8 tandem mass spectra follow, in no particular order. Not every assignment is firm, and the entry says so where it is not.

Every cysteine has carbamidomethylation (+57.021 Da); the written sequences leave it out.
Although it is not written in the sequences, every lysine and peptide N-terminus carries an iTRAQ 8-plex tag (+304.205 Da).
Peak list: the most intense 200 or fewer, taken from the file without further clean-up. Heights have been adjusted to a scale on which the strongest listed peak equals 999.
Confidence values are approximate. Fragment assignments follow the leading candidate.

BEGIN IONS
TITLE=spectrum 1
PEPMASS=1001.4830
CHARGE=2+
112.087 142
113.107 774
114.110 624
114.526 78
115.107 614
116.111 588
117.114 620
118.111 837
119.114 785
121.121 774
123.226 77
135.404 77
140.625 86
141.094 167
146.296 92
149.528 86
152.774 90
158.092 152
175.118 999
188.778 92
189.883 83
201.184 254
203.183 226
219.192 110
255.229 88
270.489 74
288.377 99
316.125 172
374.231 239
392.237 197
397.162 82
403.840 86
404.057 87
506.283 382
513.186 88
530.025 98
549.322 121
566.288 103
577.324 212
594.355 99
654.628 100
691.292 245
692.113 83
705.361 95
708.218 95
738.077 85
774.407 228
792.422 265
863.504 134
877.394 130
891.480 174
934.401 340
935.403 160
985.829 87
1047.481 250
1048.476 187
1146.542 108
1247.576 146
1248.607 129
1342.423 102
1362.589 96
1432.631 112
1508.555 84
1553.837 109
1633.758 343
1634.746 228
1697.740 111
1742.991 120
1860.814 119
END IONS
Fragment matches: 175.118 is y1, 118.111 is reporter ion, 119.114 is reporter ion, 113.107 is reporter ion, 121.121 is reporter ion, 114.110 is reporter ion, 117.114 is reporter ion, 115.107 is reporter ion, 116.111 is reporter ion, 506.283 is b2, 934.401 is y10-CH4SO, 792.422 is b5, 1047.481 is y11-CH4SO, 774.407 is b5-H2O, 577.324 is b3, 392.237 is b1, 1048.476 is y11-CH4SO isotope, 891.480 is b6, 935.403 is y10-CH4SO isotope, 158.092 is y1-NH3, 112.087 is Imm-R-NH3, 549.322 is a3, 1146.542 is y12-CH4SO
Sequence: SNANTVIGGEGGGFM[Oxidation]DR (0.90)

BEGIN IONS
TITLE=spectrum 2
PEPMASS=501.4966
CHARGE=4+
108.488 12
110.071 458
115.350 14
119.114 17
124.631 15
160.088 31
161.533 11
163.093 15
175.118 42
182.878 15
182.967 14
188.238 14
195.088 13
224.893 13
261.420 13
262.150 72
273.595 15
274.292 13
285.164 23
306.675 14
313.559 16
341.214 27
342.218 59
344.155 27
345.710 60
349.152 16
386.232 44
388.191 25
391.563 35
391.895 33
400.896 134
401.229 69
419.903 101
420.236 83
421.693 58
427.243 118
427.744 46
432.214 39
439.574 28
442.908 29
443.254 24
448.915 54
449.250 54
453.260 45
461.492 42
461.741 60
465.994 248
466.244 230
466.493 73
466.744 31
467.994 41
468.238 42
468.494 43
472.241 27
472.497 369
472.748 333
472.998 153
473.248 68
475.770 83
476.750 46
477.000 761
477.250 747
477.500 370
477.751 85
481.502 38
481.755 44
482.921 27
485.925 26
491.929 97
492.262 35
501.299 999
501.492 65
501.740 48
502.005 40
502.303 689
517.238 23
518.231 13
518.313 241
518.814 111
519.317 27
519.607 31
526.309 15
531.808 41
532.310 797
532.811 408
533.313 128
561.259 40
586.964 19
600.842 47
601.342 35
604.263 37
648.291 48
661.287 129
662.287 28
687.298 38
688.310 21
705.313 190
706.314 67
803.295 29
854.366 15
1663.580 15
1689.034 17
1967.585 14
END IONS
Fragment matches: 532.310 is b7++, 477.000 is p-H3PO4++++, 477.250 is p-H3PO4++++ isotope, 110.071 is Imm-H, 532.811 is b7++ isotope, 477.500 is p-H3PO4++++ 2nd isotope, 705.313 is y7-H3PO4, 400.896 is b8+++, 533.313 is b7++ 2nd isotope, 427.243 is b5++, 419.903 is b9+++, 491.929 is b11+++, 477.751 is p-H3PO4++++ 3rd isotope, 475.770 is b6++, 420.236 is b9+++ isotope, 262.150 is y2, 401.229 is b8+++ isotope, 706.314 is y7-H3PO4 isotope, 501.492 is p++++, 345.710 is b4++, 421.693 is y8-H3PO4++, 448.915 is b10+++, 449.250 is b10+++ isotope, 501.740 is p++++ isotope, 648.291 is y6-H3PO4, 600.842 is b8++, 427.744 is b5++ isotope, 175.118 is y1, 561.259 is y5-H3PO4, 432.214 is y4-H3PO4, 492.262 is b11+++ isotope, 601.342 is b8++ isotope, 803.295 is y7, 119.114 is reporter ion, 195.088 is int HG
Sequence: GATRYPLHGSETS[Phospho]SR (0.65); alternatively GATRYPLHGSET[Phospho]SSR (0.25)

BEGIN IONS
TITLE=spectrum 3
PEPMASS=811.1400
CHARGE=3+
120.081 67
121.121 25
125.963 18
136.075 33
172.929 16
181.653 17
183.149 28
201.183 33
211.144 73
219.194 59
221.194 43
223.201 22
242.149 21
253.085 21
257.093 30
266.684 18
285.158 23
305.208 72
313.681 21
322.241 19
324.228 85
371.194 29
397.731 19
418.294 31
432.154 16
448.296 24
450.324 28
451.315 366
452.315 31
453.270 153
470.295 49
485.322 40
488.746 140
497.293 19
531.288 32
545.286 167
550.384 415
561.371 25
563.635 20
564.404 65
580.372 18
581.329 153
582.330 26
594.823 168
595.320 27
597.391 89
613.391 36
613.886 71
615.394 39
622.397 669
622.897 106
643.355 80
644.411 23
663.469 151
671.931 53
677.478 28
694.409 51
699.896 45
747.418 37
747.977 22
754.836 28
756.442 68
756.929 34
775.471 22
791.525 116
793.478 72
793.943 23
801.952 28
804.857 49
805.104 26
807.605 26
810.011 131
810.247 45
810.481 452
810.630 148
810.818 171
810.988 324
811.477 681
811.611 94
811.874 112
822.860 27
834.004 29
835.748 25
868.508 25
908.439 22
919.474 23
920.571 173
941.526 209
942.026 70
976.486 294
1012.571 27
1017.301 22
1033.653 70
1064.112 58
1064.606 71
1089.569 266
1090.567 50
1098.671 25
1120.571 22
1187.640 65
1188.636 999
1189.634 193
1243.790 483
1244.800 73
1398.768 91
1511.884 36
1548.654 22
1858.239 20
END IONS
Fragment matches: 1188.636 is b8, 622.397 is y8++, 1243.790 is y8, 550.384 is y2, 451.315 is y1, 976.486 is b6, 1089.569 is b7, 1189.634 is b8 isotope, 920.571 is y5, 453.270 is int PLLE, 581.329 is int PLLEQ, 663.469 is y3, 791.525 is y4, 622.897 is y8++ isotope, 1398.768 is b10, 324.228 is int PLL, 211.144 is int PL, 1244.800 is y8 isotope, 613.886 is y8-NH3++, 1033.653 is y6, 671.931 is y9++, 694.409 is int PLLEQL, 1090.567 is b7 isotope, 747.418 is b4, 613.391 is y8-H2O++, 418.294 is b1, 452.315 is y1 isotope, 834.004 is y12-H2O++, 371.194 is int LEQ, 183.149 is int PL-CO, 582.330 is int PLLEQ isotope, 121.121 is reporter ion, 242.149 is int QL
Sequence: IDDVNDIVPLLEQLVK (0.99)

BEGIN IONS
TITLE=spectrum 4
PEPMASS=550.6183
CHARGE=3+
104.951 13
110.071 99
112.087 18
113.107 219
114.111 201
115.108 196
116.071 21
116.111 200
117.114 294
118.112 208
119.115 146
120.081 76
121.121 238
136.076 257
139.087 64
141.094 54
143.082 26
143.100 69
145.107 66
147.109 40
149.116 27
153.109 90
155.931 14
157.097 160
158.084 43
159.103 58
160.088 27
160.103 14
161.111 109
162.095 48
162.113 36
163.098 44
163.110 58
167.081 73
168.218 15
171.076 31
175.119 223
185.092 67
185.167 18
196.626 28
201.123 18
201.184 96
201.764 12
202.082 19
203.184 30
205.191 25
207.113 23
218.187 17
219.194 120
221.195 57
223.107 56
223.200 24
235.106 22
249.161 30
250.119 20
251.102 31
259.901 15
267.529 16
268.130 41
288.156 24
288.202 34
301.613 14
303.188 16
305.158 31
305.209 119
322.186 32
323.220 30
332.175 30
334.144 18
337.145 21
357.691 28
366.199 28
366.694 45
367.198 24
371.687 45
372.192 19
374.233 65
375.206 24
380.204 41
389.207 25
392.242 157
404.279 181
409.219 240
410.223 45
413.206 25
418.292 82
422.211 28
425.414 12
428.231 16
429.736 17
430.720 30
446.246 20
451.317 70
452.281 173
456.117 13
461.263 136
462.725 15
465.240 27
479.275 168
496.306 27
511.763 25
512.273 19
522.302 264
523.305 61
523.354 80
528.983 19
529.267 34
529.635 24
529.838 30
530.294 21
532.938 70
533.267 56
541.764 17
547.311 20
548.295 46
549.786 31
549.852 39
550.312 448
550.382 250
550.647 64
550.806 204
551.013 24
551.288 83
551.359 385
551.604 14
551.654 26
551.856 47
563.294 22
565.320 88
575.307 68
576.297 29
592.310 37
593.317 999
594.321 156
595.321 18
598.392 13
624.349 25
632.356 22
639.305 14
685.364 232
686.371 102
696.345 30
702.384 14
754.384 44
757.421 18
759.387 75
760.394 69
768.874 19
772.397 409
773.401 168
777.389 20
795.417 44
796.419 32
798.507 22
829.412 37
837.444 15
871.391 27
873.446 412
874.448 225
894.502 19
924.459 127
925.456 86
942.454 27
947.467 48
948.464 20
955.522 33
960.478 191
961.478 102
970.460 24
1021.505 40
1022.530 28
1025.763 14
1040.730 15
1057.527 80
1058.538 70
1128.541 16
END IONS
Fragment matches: 593.317 is b3, 873.446 is y7, 772.397 is y6, 117.114 is reporter ion, 522.302 is y4, 136.076 is Imm-Y, 409.219 is y3, 121.121 is reporter ion, 685.364 is y5, 874.448 is y7 isotope, 175.119 is y1, 113.107 is reporter ion, 118.112 is reporter ion, 114.111 is reporter ion, 116.111 is reporter ion, 115.108 is reporter ion, 960.478 is y8, 773.401 is y6 isotope, 479.275 is b2, 157.097 is int PS-CO, 392.242 is b1, 594.321 is b3 isotope, 119.115 is reporter ion, 461.263 is b2-H2O, 305.209 is whole tag, 686.371 is y5 isotope, 961.478 is y8 isotope, 565.320 is a3, 1057.527 is y9, 759.387 is b5-H2O, 167.081 is int PS-H2O, 1058.538 is y9 isotope, 760.394 is b5-H2O isotope, 575.307 is b3-H2O, 185.092 is int PS, 523.305 is y4 isotope, 223.107 is int SY-CO, 947.467 is b7-H2O, 410.223 is y3 isotope, 754.384 is y6-H2O, 529.267 is y9++, 322.186 is y2, 251.102 is int SY, 305.158 is y2-NH3, 576.297 is b3-NH3, 207.113 is int SF-CO, 235.106 is int SF, 948.464 is b7-H2O isotope, 202.082 is int SN, 112.087 is Imm-R-NH3, 201.123 is int IS, 595.321 is b3 2nd isotope, 1128.541 is b8
Sequence: SSNPSTSYISFR (0.99)

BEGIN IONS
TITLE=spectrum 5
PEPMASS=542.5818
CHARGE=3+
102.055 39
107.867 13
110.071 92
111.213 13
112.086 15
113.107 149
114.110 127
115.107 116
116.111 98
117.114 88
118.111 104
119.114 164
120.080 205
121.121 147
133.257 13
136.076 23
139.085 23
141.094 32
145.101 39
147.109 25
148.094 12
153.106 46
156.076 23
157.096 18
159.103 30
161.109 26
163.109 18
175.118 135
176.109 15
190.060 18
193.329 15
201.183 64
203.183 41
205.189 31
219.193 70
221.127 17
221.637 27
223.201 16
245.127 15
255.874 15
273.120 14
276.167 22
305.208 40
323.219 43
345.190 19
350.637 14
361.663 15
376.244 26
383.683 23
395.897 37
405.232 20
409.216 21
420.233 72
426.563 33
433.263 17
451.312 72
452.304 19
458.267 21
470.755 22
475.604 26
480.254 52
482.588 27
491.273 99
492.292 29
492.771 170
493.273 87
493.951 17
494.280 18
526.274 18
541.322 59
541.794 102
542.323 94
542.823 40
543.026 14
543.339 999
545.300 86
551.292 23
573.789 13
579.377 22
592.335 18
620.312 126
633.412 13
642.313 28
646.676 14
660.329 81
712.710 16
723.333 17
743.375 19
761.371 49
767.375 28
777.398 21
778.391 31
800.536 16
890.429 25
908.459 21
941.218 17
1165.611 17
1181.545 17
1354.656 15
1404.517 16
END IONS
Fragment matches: 119.114 is reporter ion, 113.107 is reporter ion, 121.121 is reporter ion, 175.118 is y1, 114.110 is reporter ion, 620.312 is b3, 115.107 is reporter ion, 118.111 is reporter ion, 491.273 is b2, 116.111 is reporter ion, 117.114 is reporter ion, 545.300 is y5-H3PO4, 660.329 is y6-H3PO4, 420.233 is b1, 761.371 is y7-H3PO4, 305.208 is whole tag, 102.055 is Imm-E, 767.375 is b4, 276.167 is y2, 908.459 is y8-H3PO4, 458.267 is y4-H3PO4, 345.190 is y3-H3PO4, 592.335 is a3, 112.086 is Imm-R-NH3
Sequence: DAEFTDSLS[Phospho]TR (0.85); alternatively DAEFTDSLST[Phospho]R (0.10)

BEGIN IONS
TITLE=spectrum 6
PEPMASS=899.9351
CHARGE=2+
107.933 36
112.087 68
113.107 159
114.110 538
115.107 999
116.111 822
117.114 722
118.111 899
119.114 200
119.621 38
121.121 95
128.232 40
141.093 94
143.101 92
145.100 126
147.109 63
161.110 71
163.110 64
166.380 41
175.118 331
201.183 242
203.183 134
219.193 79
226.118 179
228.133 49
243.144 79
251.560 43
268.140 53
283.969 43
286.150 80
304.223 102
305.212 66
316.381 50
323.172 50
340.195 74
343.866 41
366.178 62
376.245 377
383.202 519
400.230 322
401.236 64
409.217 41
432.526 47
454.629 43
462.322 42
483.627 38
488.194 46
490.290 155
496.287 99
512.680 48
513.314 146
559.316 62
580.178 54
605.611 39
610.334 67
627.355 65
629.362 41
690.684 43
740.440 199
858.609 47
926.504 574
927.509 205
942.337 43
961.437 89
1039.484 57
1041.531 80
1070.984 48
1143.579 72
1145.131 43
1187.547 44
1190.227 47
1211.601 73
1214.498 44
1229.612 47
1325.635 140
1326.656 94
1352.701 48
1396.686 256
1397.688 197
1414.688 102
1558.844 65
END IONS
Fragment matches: 115.107 is reporter ion, 118.111 is reporter ion, 116.111 is reporter ion, 117.114 is reporter ion, 926.504 is y8, 114.110 is reporter ion, 383.202 is y3-NH3, 376.245 is b1, 175.118 is y1, 400.230 is y3, 927.509 is y8 isotope, 119.114 is reporter ion, 740.440 is y6, 226.118 is int PQ, 113.107 is reporter ion, 490.290 is b2, 513.314 is y4, 1325.635 is y12-H3PO4, 496.287 is y4-NH3, 121.121 is reporter ion, 1041.531 is y9, 286.150 is y2-NH3, 1211.601 is y11-H3PO4, 112.087 is Imm-R-NH3, 610.334 is y5-NH3, 305.212 is whole tag, 627.355 is y5, 401.236 is y3 isotope, 559.316 is b3-H3PO4, 228.133 is int LN
Sequence: ANS[Phospho]TDGELNLPQR (0.70); alternatively ANST[Phospho]DGELNLPQR (0.30)

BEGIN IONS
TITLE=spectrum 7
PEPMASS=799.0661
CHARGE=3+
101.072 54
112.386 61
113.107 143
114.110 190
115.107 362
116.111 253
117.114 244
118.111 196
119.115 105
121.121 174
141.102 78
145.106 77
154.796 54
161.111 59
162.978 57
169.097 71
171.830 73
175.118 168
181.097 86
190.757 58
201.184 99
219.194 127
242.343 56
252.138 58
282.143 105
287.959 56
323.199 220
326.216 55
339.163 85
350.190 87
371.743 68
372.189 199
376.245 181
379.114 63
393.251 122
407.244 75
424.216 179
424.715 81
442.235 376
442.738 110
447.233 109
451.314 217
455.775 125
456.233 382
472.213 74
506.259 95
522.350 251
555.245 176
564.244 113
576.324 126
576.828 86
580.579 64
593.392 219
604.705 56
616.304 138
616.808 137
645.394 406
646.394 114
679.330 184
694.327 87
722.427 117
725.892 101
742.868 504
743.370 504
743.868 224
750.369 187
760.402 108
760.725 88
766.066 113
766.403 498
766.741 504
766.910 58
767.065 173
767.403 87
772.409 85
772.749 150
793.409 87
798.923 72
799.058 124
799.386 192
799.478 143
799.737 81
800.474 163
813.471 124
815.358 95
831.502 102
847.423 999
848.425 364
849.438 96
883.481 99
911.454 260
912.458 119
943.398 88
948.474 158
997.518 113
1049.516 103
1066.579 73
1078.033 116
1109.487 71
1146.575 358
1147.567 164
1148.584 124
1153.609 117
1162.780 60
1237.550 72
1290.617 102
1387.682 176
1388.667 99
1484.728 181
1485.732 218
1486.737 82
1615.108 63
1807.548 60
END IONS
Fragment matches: 847.423 is y9, 766.741 is p-H3PO4+++ isotope, 742.868 is y16++, 743.370 is b3, 766.403 is p-H3PO4+++, 645.394 is b3-H3PO4, 456.233 is b5++, 848.425 is y9 isotope, 115.107 is reporter ion, 1146.575 is y12, 911.454 is b5, 116.111 is reporter ion, 117.114 is reporter ion, 323.199 is b3-H3PO4++, 1485.732 is y16 isotope, 372.189 is b3++, 118.111 is reporter ion, 114.110 is reporter ion, 750.369 is y8, 679.330 is y7, 1484.728 is y16, 424.216 is y9++, 1387.682 is y15, 121.121 is reporter ion, 175.118 is y1, 948.474 is y10, 113.107 is reporter ion, 616.304 is b9-H2O++, 616.808 is b9-H2O++ isotope, 576.324 is b9-H3PO4++, 455.775 is b6-H3PO4++, 912.458 is b5 isotope, 646.394 is b3-H3PO4 isotope, 447.233 is b5-H2O++, 119.115 is reporter ion, 1049.516 is y11, 1290.617 is y14, 725.892 is b12-H3PO4++, 576.828 is b9-H3PO4++ isotope, 339.163 is int PPGS, 1486.737 is y16 2nd isotope, 424.715 is y9++ isotope, 141.102 is int PA-CO, 407.244 is b5-H3PO4++, 169.097 is int PA
Sequence: TRT[Phospho]PAPPGSPTTPASSSTAAR (0.75); alternatively T[Phospho]RTPAPPGSPTTPASSSTAAR (0.25)

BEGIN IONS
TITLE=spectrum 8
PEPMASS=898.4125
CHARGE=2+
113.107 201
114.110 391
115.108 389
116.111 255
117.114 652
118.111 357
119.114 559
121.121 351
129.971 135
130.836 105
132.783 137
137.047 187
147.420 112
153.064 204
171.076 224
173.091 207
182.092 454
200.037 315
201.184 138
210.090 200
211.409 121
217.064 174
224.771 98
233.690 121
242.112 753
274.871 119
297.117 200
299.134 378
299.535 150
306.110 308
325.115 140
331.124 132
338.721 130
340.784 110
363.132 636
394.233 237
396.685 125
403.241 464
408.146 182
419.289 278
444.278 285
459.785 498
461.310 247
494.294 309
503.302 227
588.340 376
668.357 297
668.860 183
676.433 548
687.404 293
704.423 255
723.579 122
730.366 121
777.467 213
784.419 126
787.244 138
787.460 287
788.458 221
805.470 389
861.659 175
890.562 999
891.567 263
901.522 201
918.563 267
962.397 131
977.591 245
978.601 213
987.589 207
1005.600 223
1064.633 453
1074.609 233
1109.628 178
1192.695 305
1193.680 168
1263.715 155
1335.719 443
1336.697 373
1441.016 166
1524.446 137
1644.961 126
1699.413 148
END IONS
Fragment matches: 890.562 is a6, 117.114 is reporter ion, 363.132 is y4-H3PO4, 119.114 is reporter ion, 676.433 is a4, 1335.719 is b10, 114.110 is reporter ion, 115.108 is reporter ion, 805.470 is b5, 588.340 is b3-NH3, 118.111 is reporter ion, 121.121 is reporter ion, 494.294 is b7-H2O++, 306.110 is y3-H3PO4, 668.357 is b10++, 687.404 is b4-NH3, 787.460 is b5-H2O, 918.563 is b6, 891.567 is a6 isotope, 704.423 is b4, 116.111 is reporter ion, 461.310 is b1, 1074.609 is b8-H2O, 503.302 is b7++, 1005.600 is b7, 788.458 is b5-H2O isotope, 173.091 is y2-CH4SO, 987.589 is b7-H2O, 901.522 is b6-NH3, 113.107 is reporter ion, 668.860 is b10++ isotope, 331.124 is int SQD
Sequence: RGSVTLSSQDGS[Phospho]M[Oxidation]A (0.99)

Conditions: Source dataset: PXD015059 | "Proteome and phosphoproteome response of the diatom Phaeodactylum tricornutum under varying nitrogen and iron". The sample originates from Phaeodactylum tricornutum. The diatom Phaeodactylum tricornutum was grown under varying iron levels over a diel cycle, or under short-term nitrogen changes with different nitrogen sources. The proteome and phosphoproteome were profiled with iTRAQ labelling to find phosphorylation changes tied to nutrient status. Proteins were digested with trypsin. Mass spectrometer: LTQ Orbitrap Velos.